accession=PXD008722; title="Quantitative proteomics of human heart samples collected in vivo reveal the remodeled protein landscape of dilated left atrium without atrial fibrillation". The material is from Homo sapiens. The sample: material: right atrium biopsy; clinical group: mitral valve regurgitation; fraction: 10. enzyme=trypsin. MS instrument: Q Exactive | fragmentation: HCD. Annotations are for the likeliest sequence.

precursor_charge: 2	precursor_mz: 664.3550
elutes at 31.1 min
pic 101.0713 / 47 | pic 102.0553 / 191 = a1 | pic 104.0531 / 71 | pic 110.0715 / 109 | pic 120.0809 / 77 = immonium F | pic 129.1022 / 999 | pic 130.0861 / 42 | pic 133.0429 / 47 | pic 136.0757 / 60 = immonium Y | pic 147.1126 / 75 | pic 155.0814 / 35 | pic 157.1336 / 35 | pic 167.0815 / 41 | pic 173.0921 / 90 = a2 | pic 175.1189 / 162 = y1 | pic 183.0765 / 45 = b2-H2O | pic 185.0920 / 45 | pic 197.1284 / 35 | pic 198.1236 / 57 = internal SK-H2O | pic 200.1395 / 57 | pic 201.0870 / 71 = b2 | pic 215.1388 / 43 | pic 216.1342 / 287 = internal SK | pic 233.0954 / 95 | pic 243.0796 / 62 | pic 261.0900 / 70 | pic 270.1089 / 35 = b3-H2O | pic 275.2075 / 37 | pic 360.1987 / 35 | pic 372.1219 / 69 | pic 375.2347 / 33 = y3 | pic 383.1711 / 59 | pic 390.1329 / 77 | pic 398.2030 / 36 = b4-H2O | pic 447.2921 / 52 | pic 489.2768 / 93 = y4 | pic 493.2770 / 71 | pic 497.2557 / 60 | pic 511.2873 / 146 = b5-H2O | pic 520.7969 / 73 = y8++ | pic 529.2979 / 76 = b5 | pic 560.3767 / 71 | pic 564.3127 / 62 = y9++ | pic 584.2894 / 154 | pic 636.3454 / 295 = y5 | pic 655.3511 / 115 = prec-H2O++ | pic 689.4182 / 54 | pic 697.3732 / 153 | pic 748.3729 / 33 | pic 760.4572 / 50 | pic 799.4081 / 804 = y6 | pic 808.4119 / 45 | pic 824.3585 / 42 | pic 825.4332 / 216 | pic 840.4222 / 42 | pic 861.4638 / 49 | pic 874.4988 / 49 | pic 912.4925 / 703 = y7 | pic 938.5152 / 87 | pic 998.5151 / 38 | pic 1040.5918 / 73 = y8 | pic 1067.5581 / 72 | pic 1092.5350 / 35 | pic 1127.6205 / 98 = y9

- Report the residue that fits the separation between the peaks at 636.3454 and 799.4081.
  Measured gap 163.0627 versus residue mass 163.0633: a match to tyrosine (Y).

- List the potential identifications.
  EASKLYFNSLR
How sure: 99%